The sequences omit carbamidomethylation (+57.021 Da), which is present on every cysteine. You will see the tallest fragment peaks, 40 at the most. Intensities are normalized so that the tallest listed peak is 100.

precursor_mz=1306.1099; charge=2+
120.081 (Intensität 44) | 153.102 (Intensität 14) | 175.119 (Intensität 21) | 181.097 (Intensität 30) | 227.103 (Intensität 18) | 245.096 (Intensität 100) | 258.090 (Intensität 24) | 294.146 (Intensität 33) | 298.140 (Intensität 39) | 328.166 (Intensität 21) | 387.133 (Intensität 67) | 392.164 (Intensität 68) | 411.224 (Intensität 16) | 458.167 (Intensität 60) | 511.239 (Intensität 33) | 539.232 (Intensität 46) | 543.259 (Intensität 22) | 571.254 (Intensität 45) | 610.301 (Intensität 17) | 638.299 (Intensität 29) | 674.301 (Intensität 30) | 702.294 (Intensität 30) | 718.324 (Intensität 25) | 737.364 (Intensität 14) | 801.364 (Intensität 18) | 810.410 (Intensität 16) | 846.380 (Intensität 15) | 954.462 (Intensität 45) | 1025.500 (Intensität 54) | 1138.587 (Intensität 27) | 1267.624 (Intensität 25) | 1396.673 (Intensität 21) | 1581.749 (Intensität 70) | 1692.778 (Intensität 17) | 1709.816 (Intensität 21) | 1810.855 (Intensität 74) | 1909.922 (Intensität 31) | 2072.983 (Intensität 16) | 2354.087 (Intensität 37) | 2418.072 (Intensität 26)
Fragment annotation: 120.081 -> imm(F); 175.119 -> y1; 181.097 -> b2-CH4SO; 245.096 -> b2; 328.166 -> b3-CH4SO; 392.164 -> b3; 511.239 -> a4; 539.232 -> b4; 638.299 -> b5-CH4SO; 674.301 -> a5; 702.294 -> b5; 737.364 -> b6-CH4SO; 801.364 -> b6; 810.410 -> y7; 954.462 -> y9; 1025.500 -> y10; 1138.587 -> y11; 1267.624 -> y12; 1396.673 -> y13; 1581.749 -> y15; 1692.778 -> y16-NH3; 1709.816 -> y16; 1810.855 -> y17; 1909.922 -> y18; 2072.983 -> y19
Possible identities:
- PM[Oxidation]FFYVTQGQEEIAGSGTSYLNR (95%)
Backbone bonds with an ion: 14 of 22
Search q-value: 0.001
Stretches of unproven order: P1-M2, G9-Q10, G15-S16, G17-N22

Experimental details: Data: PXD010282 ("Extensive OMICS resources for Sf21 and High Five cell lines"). Species listed for the study: Spodoptera frugiperda and Trichoplusia ni. Protease used: trypsin. The software merged each recognised isotope cluster into one peak at charge 1.